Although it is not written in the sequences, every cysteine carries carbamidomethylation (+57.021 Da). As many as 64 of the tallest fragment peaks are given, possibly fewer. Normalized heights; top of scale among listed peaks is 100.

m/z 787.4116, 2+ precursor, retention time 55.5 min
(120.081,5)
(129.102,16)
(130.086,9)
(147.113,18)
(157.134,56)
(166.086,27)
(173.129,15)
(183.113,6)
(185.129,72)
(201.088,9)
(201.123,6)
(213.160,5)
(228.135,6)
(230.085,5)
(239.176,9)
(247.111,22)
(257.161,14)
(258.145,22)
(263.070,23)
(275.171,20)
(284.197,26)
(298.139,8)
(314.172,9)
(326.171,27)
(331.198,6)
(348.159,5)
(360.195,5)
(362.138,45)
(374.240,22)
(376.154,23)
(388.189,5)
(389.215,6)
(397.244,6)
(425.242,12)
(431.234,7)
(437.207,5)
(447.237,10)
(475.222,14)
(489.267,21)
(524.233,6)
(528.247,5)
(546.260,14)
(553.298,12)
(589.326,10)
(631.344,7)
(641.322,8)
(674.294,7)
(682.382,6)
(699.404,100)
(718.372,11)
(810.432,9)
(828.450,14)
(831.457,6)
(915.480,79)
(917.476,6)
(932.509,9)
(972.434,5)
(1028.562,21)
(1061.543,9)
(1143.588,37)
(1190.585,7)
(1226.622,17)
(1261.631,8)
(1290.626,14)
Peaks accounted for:
147.11	y1+ +K
275.17	y2+ +Q
374.24	y3+ +V
489.27	y4+ +D
699.40	y6+ +PL
828.45	y7+ +E
915.48	y8+ +S
1028.56	y9+ +I
1143.59	y10+ +D
1290.63	y11+ +M(+15.99)
185.13	b2+ +AL
284.20	b3+ +V
431.23	b4+ +M(+15.99)
546.26	b5+ +D
129.10	y1-H2O+
130.09	y1-NH3+
257.16	y2-H2O+
258.15	y2-NH3+
682.38	y6-NH3+
810.43	y7-H2O+
1226.62	y11-CH4SO+
528.25	b5-H2O+
157.13	a2+
173.13	IS-CO internal
183.11	IS-H2O internal
201.12	IS internal
213.16	LV internal
228.14	VQ internal
247.11	VM(+15.99) internal
263.07	M(+15.99)D internal
326.17	PLD internal
360.20	LVM(+15.99) internal
362.14	VM(+15.99)D internal
376.15	M(+15.99)DI internal
425.24	PLDV internal
475.22	LVM(+15.99)D internal
553.30	PLDVQ internal
Assignment: ALVM(+15.99)DISEPLDVQK
Estimated probability: 0.99
PTMs: oxidation on M4; Molecular formula: C68H116N16O24S; Monoisotopic mass: 1572.8069 Da; Intensity explained: 79%; Backbone bonds with an ion: 11 of 13; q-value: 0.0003; From protein: Stretchin-Mlck, isoform R (Strn-Mlck, A1ZA73); Location: 111-124; Species: Drosophila melanogaster; Order not shown by the fragments: A1-L2, P9-L10

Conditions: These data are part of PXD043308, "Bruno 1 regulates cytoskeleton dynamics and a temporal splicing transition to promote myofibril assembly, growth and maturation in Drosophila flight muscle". Derived from Drosophila melanogaster. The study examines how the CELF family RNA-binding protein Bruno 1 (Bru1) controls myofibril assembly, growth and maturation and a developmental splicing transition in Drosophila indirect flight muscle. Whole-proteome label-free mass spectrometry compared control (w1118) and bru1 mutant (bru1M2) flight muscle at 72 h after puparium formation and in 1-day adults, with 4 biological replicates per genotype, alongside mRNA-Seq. Protein cleavage by trypsin. Instrument: Q Exactive HF (fragmentation by HCD).